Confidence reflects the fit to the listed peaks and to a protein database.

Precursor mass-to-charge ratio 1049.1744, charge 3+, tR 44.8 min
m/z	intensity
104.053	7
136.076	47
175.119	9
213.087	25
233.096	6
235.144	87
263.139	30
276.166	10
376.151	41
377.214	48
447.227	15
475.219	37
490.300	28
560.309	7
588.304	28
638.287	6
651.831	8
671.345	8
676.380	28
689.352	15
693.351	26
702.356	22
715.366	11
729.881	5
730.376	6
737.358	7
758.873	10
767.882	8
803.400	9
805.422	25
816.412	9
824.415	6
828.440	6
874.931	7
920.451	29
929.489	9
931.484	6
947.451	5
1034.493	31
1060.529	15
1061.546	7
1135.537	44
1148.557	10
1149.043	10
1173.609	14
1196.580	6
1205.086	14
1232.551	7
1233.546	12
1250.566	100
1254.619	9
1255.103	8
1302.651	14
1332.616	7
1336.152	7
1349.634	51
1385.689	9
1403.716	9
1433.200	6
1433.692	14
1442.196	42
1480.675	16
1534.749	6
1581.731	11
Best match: YVPDYVLTNKELETMVDTNDEWITTR (confidence 99%)
Mods: none | Elemental formula: C139H213N33O48S | Theoretical neutral mass: 3144.4961 Da | Precursor mass error: +1.7 ppm | Backbone bonds with an ion: 17 of 25 | Protein match: Beta-ketoacyl-[acyl-carrier-protein] synthase III (fabH, F0RGR7) | Protein positions: 14-39 | Taxon: Cellulophaga lytica | Residues the ladder does not order: Y1-V2, P3-D4, L7-E13
Peaks accounted for:
- imm. M, 104.05
- imm. Y, 136.08
- y1+, 175.12
- internal-PD, 213.09
- internal-TM, 233.10
- a2+, 235.14
- b2+, 263.14
- y2+, 276.17
- internal-PDY, 376.15
- y3+, 377.21
- a4+, 447.23
- b4+, 475.22
- y4+, 490.30
- b10-H2O++, 588.30
- b5+, 638.29
- y5+, 676.38
- internal-PDYVLT, 689.35
- b6+, 737.36
- y6+, 805.42
- b14-H2O++, 824.42
- y7+, 920.45
- y8+, 1034.49
- y9+, 1135.54
- y20-NH3++, 1196.58
- y20++, 1205.09
- y10-H2O+, 1232.55
- y10-NH3+, 1233.55
- y10+, 1250.57
- y21++, 1254.62
- y11-NH3+, 1332.62
- y22++, 1336.15
- y11+, 1349.63
- y24-NH3++, 1433.69
- y24++, 1442.20
- y12+, 1480.68
- y13+, 1581.73

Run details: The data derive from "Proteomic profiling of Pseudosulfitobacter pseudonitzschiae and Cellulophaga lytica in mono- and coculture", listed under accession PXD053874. The study covers Cellulophaga lytica and Pseudosulfitobacter pseudonitzschiae. Sample details: material: cells from agar colonies; medium: RMAR agar (1.2% agar). The proteins underwent trypsin digestion. MS/MS on Orbitrap Exploris 480, fragmentation by HCD.